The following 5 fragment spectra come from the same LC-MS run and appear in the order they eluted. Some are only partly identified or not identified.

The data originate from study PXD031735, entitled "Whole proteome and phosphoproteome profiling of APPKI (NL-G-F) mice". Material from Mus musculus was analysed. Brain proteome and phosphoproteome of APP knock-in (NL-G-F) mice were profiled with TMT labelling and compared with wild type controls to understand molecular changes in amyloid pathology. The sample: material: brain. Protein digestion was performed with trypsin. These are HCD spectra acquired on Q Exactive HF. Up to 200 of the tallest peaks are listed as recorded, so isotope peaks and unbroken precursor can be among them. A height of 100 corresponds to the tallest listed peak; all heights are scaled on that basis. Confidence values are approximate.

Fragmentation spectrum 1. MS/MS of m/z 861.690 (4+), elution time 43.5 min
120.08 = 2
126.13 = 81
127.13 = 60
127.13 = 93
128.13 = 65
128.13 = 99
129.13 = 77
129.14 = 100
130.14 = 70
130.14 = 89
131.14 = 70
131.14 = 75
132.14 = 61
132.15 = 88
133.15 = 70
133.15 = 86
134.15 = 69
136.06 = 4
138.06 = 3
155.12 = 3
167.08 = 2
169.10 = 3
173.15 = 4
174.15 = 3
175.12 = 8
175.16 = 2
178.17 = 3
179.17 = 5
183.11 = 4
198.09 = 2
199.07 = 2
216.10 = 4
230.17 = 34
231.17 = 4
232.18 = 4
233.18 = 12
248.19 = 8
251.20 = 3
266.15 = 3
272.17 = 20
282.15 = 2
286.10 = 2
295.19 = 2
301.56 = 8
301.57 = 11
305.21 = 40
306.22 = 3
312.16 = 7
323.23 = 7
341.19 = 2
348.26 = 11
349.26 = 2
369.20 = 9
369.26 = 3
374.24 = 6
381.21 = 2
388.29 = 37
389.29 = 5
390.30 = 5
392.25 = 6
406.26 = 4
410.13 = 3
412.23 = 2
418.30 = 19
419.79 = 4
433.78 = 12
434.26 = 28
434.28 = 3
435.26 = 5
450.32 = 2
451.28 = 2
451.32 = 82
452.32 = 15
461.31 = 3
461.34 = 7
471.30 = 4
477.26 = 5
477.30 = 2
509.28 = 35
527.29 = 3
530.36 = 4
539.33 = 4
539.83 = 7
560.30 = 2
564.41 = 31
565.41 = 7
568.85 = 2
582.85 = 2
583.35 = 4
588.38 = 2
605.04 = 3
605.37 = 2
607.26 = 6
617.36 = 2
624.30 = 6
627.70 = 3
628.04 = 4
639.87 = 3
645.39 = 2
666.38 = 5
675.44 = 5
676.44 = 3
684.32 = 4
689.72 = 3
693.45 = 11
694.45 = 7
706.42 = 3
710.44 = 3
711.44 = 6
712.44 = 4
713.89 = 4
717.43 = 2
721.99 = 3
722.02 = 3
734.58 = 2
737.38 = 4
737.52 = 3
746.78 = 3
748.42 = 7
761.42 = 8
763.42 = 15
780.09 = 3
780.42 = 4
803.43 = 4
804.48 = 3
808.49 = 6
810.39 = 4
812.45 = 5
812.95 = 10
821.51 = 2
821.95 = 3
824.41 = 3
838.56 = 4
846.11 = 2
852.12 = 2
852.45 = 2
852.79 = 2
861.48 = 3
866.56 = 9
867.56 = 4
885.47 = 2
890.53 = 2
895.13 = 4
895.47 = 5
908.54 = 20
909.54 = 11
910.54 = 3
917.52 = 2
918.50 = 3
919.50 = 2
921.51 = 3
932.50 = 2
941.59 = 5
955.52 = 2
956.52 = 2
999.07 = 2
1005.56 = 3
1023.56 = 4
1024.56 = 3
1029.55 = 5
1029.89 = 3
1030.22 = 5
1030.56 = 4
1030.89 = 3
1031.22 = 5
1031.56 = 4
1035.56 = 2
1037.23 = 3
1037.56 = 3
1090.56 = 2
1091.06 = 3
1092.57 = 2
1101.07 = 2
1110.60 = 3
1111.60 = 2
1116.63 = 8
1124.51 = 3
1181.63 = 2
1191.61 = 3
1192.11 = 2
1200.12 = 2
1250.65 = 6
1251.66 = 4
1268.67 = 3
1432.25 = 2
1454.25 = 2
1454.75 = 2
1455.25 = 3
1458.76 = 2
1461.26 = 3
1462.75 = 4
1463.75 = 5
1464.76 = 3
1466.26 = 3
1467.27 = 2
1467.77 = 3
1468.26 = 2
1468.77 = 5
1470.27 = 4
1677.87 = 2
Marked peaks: 451.32 = y1 +K(+304.21); 564.41 = y2 +I; 693.45 = y3 +E; 821.51 = y4 +Q; 908.54 = y5 +S; 1023.56 = y6 +D; 1110.60 = y7 +S; 1181.63 = y8 +A; 434.26 = b1 +(+304.21)-E; 866.56 = b2 +K(+304.21); 433.78 = b2++; 539.33 = b4++ +PN; 582.85 = b5++ +S; 639.87 = b7++ +GG; 675.44 = y3-H2O; 804.48 = y4-NH3; 890.53 = y5-H2O; 1005.56 = y6-H2O; 1250.65 = y9-H3PO4; 406.26 = a1; 838.56 = a2; 198.09 = int. GGT-H2O; 216.10 = int. GGT; 305.21 = intact tag; 126.13 = tag reporter; 127.13 = tag reporter; 127.13 = tag reporter; 128.13 = tag reporter; 128.13 = tag reporter; 129.13 = tag reporter; 129.14 = tag reporter; 130.14 = tag reporter; 130.14 = tag reporter; 131.14 = tag reporter; 131.14 = tag reporter; 132.14 = tag reporter; 132.15 = tag reporter; 133.15 = tag reporter; 133.15 = tag reporter; 134.15 = tag reporter; 306.22 = intact tag iso1; 434.28 = b2++ iso1; 435.26 = b1 iso1; 452.32 = y1 iso1; 539.83 = b4++ iso1; 565.41 = y2 iso1; 583.35 = b5++ iso1; 676.44 = y3-H2O iso1; 694.45 = y3 iso1; 867.56 = b2 iso1; 909.54 = y5 iso1; 910.54 = y5 iso2; 1024.56 = y6 iso1; 1111.60 = y7 iso1; 1251.66 = y9-H3PO4 iso1
Proposed sequence: (+304.21)-EK(+304.21)PNSGGTK(+304.21)S(+79.97)DS(+79.97)ASDSQEIK(+304.21) at M+2
Posterior probability: 0.35
Runners-up: (+304.21)-EK(+304.21)PNSGGT(+79.97)K(+304.21)S(+79.97)DSASDSQEIK(+304.21) at M+2, 0.20; (+304.21)-EK(+304.21)PNSGGT(+79.97)K(+304.21)SDS(+79.97)ASDSQEIK(+304.21) at M+2, 0.15; (+304.21)-EK(+304.21)PNS(+79.97)GGTK(+304.21)S(+79.97)DSASDSQEIK(+304.21) at M+2, 0.10
The site of the modification is ambiguous.

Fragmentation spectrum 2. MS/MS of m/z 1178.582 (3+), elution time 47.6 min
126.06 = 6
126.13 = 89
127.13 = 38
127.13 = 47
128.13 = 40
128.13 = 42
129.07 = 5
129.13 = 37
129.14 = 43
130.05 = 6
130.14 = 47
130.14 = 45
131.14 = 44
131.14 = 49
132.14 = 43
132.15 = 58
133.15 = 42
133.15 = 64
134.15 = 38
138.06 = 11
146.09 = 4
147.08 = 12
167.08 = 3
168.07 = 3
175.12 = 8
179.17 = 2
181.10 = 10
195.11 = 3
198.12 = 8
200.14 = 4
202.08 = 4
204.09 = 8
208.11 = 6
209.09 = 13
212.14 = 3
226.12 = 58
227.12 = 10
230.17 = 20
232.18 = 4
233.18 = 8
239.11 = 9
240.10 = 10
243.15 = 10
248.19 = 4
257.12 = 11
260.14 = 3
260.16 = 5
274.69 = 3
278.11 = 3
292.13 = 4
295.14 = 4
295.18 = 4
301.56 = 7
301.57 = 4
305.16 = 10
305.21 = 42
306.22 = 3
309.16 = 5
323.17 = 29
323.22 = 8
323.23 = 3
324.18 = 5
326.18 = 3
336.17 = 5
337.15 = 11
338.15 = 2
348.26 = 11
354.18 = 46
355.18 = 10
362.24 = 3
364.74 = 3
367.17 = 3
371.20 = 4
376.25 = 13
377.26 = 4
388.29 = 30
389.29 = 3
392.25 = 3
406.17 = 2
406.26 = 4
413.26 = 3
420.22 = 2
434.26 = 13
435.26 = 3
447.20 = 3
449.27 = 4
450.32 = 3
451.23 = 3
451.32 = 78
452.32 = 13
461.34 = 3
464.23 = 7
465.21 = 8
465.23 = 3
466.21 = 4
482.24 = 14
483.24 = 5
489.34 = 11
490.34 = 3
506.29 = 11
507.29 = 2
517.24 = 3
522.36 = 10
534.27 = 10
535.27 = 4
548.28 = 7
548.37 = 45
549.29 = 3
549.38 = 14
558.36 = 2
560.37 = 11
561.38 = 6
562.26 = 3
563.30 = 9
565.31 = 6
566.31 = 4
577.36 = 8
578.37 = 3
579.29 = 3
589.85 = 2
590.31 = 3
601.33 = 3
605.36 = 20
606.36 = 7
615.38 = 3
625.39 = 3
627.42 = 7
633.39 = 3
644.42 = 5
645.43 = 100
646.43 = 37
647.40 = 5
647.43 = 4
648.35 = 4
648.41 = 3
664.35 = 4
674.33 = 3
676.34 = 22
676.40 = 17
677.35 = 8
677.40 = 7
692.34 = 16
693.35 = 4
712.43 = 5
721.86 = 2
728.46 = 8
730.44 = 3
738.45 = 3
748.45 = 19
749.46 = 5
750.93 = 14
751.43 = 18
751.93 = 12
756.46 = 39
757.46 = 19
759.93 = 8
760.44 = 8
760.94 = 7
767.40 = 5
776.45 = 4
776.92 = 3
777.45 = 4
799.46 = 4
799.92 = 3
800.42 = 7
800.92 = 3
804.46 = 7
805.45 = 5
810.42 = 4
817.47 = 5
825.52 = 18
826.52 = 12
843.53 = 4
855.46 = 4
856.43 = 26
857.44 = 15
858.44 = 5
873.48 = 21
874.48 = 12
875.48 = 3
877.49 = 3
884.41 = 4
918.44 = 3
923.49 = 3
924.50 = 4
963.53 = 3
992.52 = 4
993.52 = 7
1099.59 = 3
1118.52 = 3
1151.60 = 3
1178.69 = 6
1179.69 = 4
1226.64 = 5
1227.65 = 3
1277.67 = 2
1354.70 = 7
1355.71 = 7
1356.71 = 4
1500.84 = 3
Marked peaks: 451.32 = y1 +K(+304.21); 548.37 = y2 +P; 274.69 = y2++; 645.43 = y3 +P; 323.22 = y3++; 923.49 = y5 +PT(+79.97); 590.31 = y7++ +QQ; 799.92 = y11++; 362.24 = b1 +(+304.21)-G; 449.27 = b2 +S; 506.29 = b3 +G; 605.36 = b4 +V; 676.40 = b5 +A; 804.46 = b6 +Q; 627.42 = y3-H2O; 728.46 = y4-H3PO4; 364.74 = y4-H3PO4++; 825.52 = y5-H3PO4; 413.26 = y5-H3PO4++; 589.85 = y8-H3PO4++; 1500.84 = y11-H3PO4; 750.93 = y11-H3PO4++; 873.48 = b7-H3PO4; 1226.64 = b10-H3PO4; 1354.70 = b11-H3PO4; 577.36 = a4; 323.17 = int. QPP; 354.18 = int. PQQ; 420.22 = int. PPQP; 451.23 = int. QQPP; 482.24 = int. PQQQ; 548.28 = int. PPQPQ; 579.29 = int. PQQQP; 676.34 = int. PQQQPP; 305.21 = intact tag; 126.13 = tag reporter; 127.13 = tag reporter; 127.13 = tag reporter; 128.13 = tag reporter; 128.13 = tag reporter; 129.13 = tag reporter; 129.14 = tag reporter; 130.14 = tag reporter; 130.14 = tag reporter; 131.14 = tag reporter; 131.14 = tag reporter; 132.14 = tag reporter; 132.15 = tag reporter; 133.15 = tag reporter; 133.15 = tag reporter; 134.15 = tag reporter; 306.22 = intact tag iso1; 324.18 = int. QPP iso1; 355.18 = int. PQQ iso1; 452.32 = y1 iso1; 483.24 = int. PQQQ iso1; 507.29 = b3 iso1; 549.29 = int. PPQPQ iso1; 549.38 = y2 iso1; 578.37 = a4 iso1; 606.36 = b4 iso1; 646.43 = y3 iso1; 647.43 = y3 iso2; 677.35 = int. PQQQPP iso1; 677.40 = b5 iso1; 751.43 = y11-H3PO4++ iso1; 751.93 = y11-H3PO4++ iso2; 800.42 = y11++ iso1; 800.92 = y11++ iso2; 805.45 = b6 iso1; 826.52 = y5-H3PO4 iso1; 874.48 = b7-H3PO4 iso1; 875.48 = b7-H3PO4 iso2; 924.50 = y5 iso1; 1227.65 = b10-H3PO4 iso1; 1355.71 = b11-H3PO4 iso1; 1356.71 = b11-H3PO4 iso2
Proposed sequence: (+304.21)-GSGVAQS(+79.97)PQQQPQQQPPQPQQPT(+79.97)PPK(+304.21) at M+2
Posterior probability: 0.75
Runners-up: (+304.21)-GSGVAQS(+79.97)PQQQPQQ(+0.98)QPPQPQQPT(+79.97)PPK(+304.21) at M+1, 0.05; (+304.21)-GSGVAQS(+79.97)PQQQPQQQ(+0.98)PPQPQQPT(+79.97)PPK(+304.21) at M+1, 0.05
The extra dalton could be deamidation or an isotope peak.

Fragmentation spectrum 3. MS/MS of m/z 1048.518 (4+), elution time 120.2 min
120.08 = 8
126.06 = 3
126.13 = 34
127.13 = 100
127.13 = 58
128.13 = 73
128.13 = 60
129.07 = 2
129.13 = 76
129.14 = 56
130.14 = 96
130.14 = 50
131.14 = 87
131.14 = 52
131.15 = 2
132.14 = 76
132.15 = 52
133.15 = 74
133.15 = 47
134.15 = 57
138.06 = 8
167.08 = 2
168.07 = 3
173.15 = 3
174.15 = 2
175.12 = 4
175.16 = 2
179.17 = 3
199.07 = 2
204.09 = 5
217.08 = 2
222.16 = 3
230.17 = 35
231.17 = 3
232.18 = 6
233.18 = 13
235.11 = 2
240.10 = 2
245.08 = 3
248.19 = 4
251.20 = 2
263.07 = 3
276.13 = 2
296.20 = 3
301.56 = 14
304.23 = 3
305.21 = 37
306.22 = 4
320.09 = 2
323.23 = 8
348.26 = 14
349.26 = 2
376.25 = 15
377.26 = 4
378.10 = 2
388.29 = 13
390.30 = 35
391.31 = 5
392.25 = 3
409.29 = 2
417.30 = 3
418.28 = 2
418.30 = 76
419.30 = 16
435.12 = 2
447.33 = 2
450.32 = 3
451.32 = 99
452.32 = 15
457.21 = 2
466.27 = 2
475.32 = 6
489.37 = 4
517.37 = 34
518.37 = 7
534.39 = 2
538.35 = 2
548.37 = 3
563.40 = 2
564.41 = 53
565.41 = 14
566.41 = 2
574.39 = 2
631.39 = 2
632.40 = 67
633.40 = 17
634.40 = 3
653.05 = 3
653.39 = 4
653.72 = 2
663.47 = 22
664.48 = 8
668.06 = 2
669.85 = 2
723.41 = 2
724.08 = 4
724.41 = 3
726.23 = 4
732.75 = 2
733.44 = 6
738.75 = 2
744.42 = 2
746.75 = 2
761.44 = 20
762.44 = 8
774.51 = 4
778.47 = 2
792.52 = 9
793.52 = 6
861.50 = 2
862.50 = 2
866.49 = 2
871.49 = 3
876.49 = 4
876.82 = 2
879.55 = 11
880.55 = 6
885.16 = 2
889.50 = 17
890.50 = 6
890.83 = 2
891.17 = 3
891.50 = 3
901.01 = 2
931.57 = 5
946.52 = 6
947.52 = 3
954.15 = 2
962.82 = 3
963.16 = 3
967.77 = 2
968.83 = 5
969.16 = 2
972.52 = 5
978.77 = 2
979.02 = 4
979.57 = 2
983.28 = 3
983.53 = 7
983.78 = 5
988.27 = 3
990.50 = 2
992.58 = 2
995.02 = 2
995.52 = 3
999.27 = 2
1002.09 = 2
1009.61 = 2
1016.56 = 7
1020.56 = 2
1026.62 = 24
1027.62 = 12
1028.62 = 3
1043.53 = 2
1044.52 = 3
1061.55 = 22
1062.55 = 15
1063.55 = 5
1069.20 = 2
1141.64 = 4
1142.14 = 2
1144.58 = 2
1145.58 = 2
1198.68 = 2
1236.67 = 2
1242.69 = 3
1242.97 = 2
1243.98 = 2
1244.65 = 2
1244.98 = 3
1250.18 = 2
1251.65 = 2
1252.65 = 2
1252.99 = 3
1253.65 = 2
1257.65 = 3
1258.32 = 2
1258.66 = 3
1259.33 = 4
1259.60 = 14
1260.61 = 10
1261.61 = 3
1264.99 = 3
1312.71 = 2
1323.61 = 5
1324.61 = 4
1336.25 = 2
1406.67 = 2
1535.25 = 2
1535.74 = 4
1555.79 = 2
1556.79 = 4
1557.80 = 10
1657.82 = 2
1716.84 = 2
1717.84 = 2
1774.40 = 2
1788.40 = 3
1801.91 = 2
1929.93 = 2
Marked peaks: 451.32 = y1 +K(+304.21); 564.41 = y2 +I; 663.47 = y3 +V; 792.52 = y4 +E; 879.55 = y5 +S; 1026.62 = y6 +F; 1141.64 = y7 +D; 1242.69 = y8 +T; 418.30 = b1 +(+304.21)-I; 517.37 = b2 +V; 632.40 = b3 +D; 761.44 = b4 +E; 889.50 = b5 +Q; 946.52 = b6 +G; 1061.55 = b7 +D; 1323.61 = b9 +M(+15.99)D; 774.51 = y4-H2O; 871.49 = b5-H2O; 1044.52 = b7-NH3; 1144.58 = b8-CH4SO; 1259.60 = b9-CH4SO; 1406.67 = b10-CH4SO; 390.30 = a1; 489.37 = a2; 733.44 = a4; 861.50 = a5; 199.07 = int. TD-H2O; 217.08 = int. TD; 235.11 = int. FS; 245.08 = int. DE; 263.07 = int. DM(+15.99); 276.13 = int. FQ; 320.09 = int. GDM(+15.99); 378.10 = int. DM(+15.99)D; 435.12 = int. GDM(+15.99)D; 120.08 = imm(F); 305.21 = intact tag; 126.13 = tag reporter; 127.13 = tag reporter; 127.13 = tag reporter; 128.13 = tag reporter; 128.13 = tag reporter; 129.13 = tag reporter; 129.14 = tag reporter; 130.14 = tag reporter; 130.14 = tag reporter; 131.14 = tag reporter; 131.14 = tag reporter; 131.15 = tag reporter; 132.14 = tag reporter; 132.15 = tag reporter; 133.15 = tag reporter; 133.15 = tag reporter; 134.15 = tag reporter; 306.22 = intact tag iso1; 391.31 = a1 iso1; 419.30 = b1 iso1; 452.32 = y1 iso1; 518.37 = b2 iso1; 565.41 = y2 iso1; 566.41 = y2 iso2; 633.40 = b3 iso1; 634.40 = b3 iso2; 664.48 = y3 iso1; 762.44 = b4 iso1; 793.52 = y4 iso1; 862.50 = a5 iso1; 880.55 = y5 iso1; 890.50 = b5 iso1; 891.50 = b5 iso2; 947.52 = b6 iso1; 1027.62 = y6 iso1; 1028.62 = y6 iso2; 1062.55 = b7 iso1; 1063.55 = b7 iso2; 1145.58 = b8-CH4SO iso1; 1260.61 = b9-CH4SO iso1; 1261.61 = b9-CH4SO iso2; 1324.61 = b9 iso1
Proposed sequence: (+304.21)-IVDEQGDM(+15.99)DFQIS(+79.97)PDRK(+304.21)TS(+79.97)TDFSEVIK(+304.21) at M+2
Posterior probability: 0.50
Runners-up: (+304.21)-IVDEQGDM(+15.99)DFQIS(+79.97)PDRK(+304.21)T(+79.97)STDFSEVIK(+304.21) at M+2, 0.30; (+304.21)-IVDEQGDM(+15.99)DFQISPDRK(+304.21)T(+79.97)S(+79.97)TDFSEVIK(+304.21) at M+2, 0.10
The site of the modification is ambiguous.

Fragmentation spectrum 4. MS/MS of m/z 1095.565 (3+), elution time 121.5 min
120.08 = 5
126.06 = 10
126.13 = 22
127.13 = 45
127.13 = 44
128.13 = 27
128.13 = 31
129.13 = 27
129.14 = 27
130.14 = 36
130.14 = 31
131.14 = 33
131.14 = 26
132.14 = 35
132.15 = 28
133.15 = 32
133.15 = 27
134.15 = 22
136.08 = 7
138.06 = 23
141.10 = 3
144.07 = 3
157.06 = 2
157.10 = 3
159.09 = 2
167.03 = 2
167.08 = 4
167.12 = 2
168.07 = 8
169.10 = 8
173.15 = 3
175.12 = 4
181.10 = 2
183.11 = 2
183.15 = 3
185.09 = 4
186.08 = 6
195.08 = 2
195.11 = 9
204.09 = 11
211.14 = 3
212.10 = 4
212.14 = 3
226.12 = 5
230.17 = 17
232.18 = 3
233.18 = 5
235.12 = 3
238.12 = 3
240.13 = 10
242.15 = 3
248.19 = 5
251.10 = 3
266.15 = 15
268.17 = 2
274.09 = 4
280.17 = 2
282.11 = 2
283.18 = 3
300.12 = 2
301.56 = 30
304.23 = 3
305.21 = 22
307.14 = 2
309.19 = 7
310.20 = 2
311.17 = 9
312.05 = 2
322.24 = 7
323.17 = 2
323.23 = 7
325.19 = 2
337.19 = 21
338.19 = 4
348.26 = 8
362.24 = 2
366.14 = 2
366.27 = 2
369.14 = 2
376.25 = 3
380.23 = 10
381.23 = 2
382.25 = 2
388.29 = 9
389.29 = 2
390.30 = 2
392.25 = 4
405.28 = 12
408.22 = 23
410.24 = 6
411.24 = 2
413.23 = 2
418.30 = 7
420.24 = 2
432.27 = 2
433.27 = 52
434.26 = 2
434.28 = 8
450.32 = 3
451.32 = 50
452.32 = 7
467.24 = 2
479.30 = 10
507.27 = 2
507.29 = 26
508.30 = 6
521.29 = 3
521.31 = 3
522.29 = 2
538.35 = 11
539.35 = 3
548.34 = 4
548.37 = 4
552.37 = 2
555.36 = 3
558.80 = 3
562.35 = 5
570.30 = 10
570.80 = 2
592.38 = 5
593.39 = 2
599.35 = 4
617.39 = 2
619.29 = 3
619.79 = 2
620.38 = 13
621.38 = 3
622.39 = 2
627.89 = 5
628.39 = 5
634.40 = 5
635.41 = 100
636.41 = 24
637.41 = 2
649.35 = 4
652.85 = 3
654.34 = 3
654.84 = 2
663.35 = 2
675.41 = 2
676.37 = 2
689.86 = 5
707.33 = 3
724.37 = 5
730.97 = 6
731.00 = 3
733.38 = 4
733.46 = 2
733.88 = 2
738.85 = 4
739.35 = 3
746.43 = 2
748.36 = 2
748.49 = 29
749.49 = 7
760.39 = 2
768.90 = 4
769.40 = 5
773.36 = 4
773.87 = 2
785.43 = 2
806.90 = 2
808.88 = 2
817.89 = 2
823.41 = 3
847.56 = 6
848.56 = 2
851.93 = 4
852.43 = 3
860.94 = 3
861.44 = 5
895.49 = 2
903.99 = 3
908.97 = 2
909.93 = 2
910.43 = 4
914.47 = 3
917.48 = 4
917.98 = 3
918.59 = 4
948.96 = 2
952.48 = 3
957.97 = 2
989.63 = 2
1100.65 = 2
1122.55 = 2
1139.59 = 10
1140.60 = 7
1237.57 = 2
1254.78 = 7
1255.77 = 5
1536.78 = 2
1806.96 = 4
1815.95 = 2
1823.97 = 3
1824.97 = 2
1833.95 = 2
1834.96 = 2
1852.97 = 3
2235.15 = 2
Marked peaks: 451.32 = y1 +K(+304.21); 538.35 = y2 +S; 635.41 = y3 +P; 748.49 = y4 +L; 847.56 = y5 +V; 918.59 = y6 +A; 989.63 = y7 +A; 1254.78 = y10 +PPA; 627.89 = y10++; 433.27 = b1 +(+304.21)-Q; 617.39 = y3-H2O; 599.35 = b3-H3PO4; 785.43 = b4-H3PO4; 914.47 = b5-H3PO4; 1237.57 = b7-H3PO4; 619.29 = b7-H3PO4++; 738.85 = b10-H3PO4++; 817.89 = b12-H3PO4++; 909.93 = b14-H3PO4++; 405.28 = a1; 240.13 = int. PAA; 242.15 = int. AAV; 266.15 = int. PPA; 311.17 = int. PAAA; 337.19 = int. PPAA; 408.22 = int. PPAAA; 410.24 = int. PAAAV; 507.29 = int. PPAAAV; 159.09 = imm(W); 305.21 = intact tag; 126.13 = tag reporter; 127.13 = tag reporter; 127.13 = tag reporter; 128.13 = tag reporter; 128.13 = tag reporter; 129.13 = tag reporter; 129.14 = tag reporter; 130.14 = tag reporter; 130.14 = tag reporter; 131.14 = tag reporter; 131.14 = tag reporter; 132.14 = tag reporter; 132.15 = tag reporter; 133.15 = tag reporter; 133.15 = tag reporter; 134.15 = tag reporter; 338.19 = int. PPAA iso1; 411.24 = int. PAAAV iso1; 434.28 = b1 iso1; 452.32 = y1 iso1; 508.30 = int. PPAAAV iso1; 539.35 = y2 iso1; 619.79 = b7-H3PO4++ iso1; 628.39 = y10++ iso1; 636.41 = y3 iso1; 637.41 = y3 iso2; 739.35 = b10-H3PO4++ iso1; 749.49 = y4 iso1; 848.56 = y5 iso1; 910.43 = b14-H3PO4++ iso1; 1255.77 = y10 iso1
Proposed sequence: (+304.21)-QPS(+79.97)WERS(+79.97)PAASAPSLPPAAAVLPSK(+304.21) at M+1
Posterior probability: 0.98

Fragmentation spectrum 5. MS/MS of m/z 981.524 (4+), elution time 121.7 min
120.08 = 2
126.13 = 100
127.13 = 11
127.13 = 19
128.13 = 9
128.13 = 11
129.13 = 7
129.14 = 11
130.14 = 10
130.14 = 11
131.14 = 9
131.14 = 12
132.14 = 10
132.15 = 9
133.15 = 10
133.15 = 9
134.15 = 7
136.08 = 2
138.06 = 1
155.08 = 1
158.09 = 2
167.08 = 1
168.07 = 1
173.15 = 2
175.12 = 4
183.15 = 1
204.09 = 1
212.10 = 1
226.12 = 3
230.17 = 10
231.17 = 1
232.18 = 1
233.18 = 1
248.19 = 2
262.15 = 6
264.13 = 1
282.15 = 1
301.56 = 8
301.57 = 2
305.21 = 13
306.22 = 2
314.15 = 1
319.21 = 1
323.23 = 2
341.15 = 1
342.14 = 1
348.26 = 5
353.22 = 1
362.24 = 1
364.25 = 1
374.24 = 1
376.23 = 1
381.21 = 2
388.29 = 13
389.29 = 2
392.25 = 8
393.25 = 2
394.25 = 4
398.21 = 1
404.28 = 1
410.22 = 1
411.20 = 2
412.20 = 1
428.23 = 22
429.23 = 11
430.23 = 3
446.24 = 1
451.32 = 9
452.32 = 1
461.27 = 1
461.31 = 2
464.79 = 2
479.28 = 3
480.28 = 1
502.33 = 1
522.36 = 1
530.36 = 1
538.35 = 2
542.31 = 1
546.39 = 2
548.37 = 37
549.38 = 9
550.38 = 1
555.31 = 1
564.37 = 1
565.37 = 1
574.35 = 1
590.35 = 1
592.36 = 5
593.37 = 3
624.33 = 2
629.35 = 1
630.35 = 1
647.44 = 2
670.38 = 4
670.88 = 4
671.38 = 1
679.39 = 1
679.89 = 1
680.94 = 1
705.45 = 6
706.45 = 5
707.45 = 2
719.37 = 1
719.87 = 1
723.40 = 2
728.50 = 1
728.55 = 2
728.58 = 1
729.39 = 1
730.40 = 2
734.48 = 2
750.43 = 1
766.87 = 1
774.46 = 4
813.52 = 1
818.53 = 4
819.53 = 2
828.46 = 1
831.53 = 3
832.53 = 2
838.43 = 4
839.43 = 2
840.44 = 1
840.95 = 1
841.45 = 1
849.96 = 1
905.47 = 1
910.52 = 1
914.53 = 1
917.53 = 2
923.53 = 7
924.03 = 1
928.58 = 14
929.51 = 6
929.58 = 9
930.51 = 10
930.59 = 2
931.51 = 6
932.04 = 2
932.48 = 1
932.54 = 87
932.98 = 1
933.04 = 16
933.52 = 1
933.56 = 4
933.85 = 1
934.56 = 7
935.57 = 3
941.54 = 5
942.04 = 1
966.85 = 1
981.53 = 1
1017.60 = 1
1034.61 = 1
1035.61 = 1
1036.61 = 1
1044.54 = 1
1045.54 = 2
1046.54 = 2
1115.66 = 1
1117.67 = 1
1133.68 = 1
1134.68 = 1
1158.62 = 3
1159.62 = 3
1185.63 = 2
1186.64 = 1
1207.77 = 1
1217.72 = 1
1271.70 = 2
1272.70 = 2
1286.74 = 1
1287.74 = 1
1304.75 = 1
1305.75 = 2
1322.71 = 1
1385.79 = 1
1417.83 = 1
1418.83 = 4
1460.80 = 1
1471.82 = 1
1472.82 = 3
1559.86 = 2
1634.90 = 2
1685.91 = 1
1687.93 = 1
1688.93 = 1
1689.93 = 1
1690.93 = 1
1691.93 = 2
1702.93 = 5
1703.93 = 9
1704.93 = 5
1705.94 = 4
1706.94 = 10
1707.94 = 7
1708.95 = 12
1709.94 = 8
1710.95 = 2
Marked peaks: 451.32 = y1 +K(+304.21); 548.37 = y2 +P; 647.44 = y3 +V; 734.48 = y4 +S; 831.53 = y5 +P; 928.58 = y6 +P; 464.79 = y6++; 680.94 = y7++ +K(+304.21); 392.25 = b1 +(+304.21)-S; 555.31 = b2 +Y; 530.36 = y2-H2O; 813.52 = y5-H2O; 1634.90 = y21-H3PO4++; 624.33 = b3-H3PO4; 723.40 = b4-H3PO4; 838.43 = b5-H3PO4; 719.37 = b7-H3PO4++; 364.25 = a1; 264.13 = int. PPS-H2O; 282.15 = int. PPS; 341.15 = int. PQD; 381.21 = int. PPSV; 136.08 = imm(Y); 305.21 = intact tag; 126.13 = tag reporter; 127.13 = tag reporter; 127.13 = tag reporter; 128.13 = tag reporter; 128.13 = tag reporter; 129.13 = tag reporter; 129.14 = tag reporter; 130.14 = tag reporter; 130.14 = tag reporter; 131.14 = tag reporter; 131.14 = tag reporter; 132.14 = tag reporter; 132.15 = tag reporter; 133.15 = tag reporter; 133.15 = tag reporter; 134.15 = tag reporter; 306.22 = intact tag iso1; 393.25 = b1 iso1; 452.32 = y1 iso1; 549.38 = y2 iso1; 550.38 = y2 iso2; 719.87 = b7-H3PO4++ iso1; 832.53 = y5 iso1; 839.43 = b5-H3PO4 iso1; 840.44 = b5-H3PO4 iso2; 929.58 = y6 iso1; 930.59 = y6 iso2
Proposed sequence: (+304.21)-SYS(+79.97)VDK(+304.21)S(+79.97)PQDEGLC(+57.02)LLK(+304.21)PPSVPK(+304.21) at M+2
Posterior probability: 0.98